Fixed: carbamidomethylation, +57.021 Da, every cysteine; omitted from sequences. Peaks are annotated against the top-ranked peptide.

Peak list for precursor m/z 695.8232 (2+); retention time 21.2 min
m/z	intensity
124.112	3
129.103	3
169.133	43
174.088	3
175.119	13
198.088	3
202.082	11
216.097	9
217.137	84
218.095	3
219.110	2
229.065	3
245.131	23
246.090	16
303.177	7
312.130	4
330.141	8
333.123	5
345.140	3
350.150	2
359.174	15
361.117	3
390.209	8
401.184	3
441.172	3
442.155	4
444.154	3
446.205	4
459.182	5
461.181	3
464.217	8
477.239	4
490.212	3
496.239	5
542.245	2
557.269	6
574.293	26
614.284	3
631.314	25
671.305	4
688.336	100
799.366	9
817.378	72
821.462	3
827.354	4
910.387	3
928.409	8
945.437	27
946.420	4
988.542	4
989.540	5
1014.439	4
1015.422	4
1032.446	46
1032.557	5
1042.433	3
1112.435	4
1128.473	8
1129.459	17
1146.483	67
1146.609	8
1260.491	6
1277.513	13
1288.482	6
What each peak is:
ion	m/z
y7	688.336
a2	217.137
y8	817.378
y9	945.437
y5	574.293
y6	631.314
b2	245.131
MN internal	246.090
b3	359.174
y1	175.119
NS internal	202.082
SQ internal	216.097
y8-18	799.366
y9-17	928.409
NSQ internal	330.141
y3	390.209
y9-18^2	464.217
y2	303.177
y5-17	557.269
MNS internal	333.123
NSQE internal	459.182
b4	446.205
NSQ-18 internal	312.130
y4	477.239
y7-17	671.305
NS-28 internal	174.088
SQ-18 internal	198.088
y6-17	614.284
MN-28 internal	218.095
SQE internal	345.140
MNSQ internal	461.181
Plausible peptides:
1. IMNSQEGGPSSQR (0.99)
Modifications: none
Monoisotopic mass: 1389.6307 Da
Backbone bonds with an ion: 11 of 12
From protein: Ena/VASP-like protein (EVL, Q9UI08)
Organism: Homo sapiens
Precursor neutral mass: 1389.632 Da
Stretches of unproven order: I1-M2

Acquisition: Sample from Homo sapiens. Experimental condition: clinical group: histologically normal; time: adult; material: CD8+ T cells; extract: basic reversed-phase peptide fractionation; method: basic reversed-phase fractionation, LTQ Orbitrap Elite; fraction: 24. The fragments were produced by HCD.